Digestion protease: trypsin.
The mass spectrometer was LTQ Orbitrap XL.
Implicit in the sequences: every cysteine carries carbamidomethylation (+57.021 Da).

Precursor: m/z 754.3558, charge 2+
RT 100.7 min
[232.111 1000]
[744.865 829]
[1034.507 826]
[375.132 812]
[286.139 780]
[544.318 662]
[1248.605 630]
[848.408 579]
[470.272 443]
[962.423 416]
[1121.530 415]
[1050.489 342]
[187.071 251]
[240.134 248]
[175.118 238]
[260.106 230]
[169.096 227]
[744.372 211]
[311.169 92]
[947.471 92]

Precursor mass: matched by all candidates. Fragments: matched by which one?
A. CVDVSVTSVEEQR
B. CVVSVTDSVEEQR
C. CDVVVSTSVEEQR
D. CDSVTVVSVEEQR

A, namely CVDVSVTSVEEQR. Matched b and y ions: 7 for A, 3 for B, 4 for C and 1 for D.

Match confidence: almost certain, 99%
Annotation: 175.118 y1, 232.111 a2, 260.106 b2, 375.132 b3, 848.408 y7, 947.471 y8, 1034.507 y9, 1248.605 y11